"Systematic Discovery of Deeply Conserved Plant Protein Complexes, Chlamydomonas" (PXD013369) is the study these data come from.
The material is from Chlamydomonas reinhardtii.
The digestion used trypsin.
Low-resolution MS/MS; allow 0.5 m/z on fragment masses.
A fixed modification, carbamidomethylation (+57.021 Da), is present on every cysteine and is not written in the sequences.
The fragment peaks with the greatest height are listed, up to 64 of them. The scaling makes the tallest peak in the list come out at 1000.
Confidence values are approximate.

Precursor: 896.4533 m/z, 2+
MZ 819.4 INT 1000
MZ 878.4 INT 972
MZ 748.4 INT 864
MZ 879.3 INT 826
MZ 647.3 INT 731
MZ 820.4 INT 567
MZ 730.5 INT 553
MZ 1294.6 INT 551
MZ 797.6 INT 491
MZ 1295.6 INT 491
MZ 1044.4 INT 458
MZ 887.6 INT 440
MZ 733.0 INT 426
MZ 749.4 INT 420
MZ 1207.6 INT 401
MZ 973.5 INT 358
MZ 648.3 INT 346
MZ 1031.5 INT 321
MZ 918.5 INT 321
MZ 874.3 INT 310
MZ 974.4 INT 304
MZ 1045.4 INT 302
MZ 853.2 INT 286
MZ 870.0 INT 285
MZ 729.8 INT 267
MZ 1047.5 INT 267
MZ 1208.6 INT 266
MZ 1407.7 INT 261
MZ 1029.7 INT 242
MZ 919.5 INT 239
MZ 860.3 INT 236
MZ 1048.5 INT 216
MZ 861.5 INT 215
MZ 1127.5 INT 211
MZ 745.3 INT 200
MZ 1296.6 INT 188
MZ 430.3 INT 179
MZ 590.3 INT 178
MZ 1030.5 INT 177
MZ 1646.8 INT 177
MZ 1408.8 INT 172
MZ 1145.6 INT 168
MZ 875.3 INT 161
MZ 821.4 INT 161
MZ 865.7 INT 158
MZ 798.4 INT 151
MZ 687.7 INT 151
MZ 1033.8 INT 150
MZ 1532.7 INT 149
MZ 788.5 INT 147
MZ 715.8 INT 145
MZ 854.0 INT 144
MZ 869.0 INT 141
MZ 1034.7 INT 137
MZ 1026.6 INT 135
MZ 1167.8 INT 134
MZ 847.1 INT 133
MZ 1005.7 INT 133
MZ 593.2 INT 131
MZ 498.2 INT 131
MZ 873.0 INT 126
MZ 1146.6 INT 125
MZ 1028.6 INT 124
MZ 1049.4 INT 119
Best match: VVGELSCEVATGCGLLK (prob. 0.99)
Modifications: only the fixed ones
Explained intensity: 59%
Backbone bonds with an ion: 13 of 16
Protein: Large ribosomal subunit protein mL54 (CHLRE_12g546000v5, A8IY84)
Residues: 45-61
Species: Chlamydomonas reinhardtii
Measured neutral mass: 1790.892 Da
Matched peaks: y4 (430.3); b5 (498.2); y5 (590.3); y6 (647.3); y6 iso1 (648.3); b7 (745.3); y7 (748.4); y7 iso1 (749.4); y15-H2O++ (788.5); y15++ (797.6); y8 (819.4); y8 iso1 (820.4); y16++ (847.1); b8 (874.3); b8 iso1 (875.3); parent-H2O++ (887.6); y9 (918.5); y9 iso1 (919.5); b9 (973.5); b10 (1044.4); b10 iso1 (1045.4); y10 (1047.5); y10 iso1 (1048.5); b11-H2O (1127.5); b11 (1145.6); b11 iso1 (1146.6); y11 (1207.6); y11 iso1 (1208.6); y12 (1294.6); y12 iso1 (1295.6); y13 (1407.7); y13 iso1 (1408.8); b15 (1532.7)